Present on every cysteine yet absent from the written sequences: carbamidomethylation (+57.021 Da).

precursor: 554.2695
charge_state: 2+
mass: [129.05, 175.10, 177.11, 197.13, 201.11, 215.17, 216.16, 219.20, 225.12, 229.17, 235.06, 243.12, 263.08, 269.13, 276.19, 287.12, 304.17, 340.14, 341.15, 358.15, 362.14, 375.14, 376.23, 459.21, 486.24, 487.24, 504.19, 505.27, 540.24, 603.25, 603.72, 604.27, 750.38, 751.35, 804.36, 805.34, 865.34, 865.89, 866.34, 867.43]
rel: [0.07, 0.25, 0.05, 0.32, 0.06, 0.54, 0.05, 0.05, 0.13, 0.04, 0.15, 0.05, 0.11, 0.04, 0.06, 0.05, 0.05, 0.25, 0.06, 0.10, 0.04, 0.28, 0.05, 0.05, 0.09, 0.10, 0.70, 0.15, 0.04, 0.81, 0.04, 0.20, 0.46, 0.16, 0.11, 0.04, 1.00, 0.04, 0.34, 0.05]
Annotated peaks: y1 175.10, y2 304.17, y3 375.14, y4 504.19, y5 603.25, y6 750.38, y7 865.34, b2 243.12, b3 358.15, b7 804.36, y2-17 287.12, y4-18 486.24, b2-18 225.12, b3-18 340.14, a2 215.17, b4-18 or y4-17 487.24, y3 M+1 376.23, y6 M+1 751.35, b7 M+1 805.34
Interpretation: EIDFVEAER
Confidence: 0.99
Other possibilities: nothing close
PTMs: none; Mass error: +0.0 ppm; From protein: Cob(I)yrinic acid a,c-diamide adenosyltransferase (Tery_4685, Q10VS5); Organism: Trichodesmium erythraeum; Measured neutral mass: 1106.524 Da

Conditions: The sample originates from Trichodesmium erythraeum IMS101. Recorded for this sample: strain: IMS101. enzyme=trypsin. Note that the instrument was Orbitrap Fusion. Expect fragment mass errors of up to 0.5 m/z.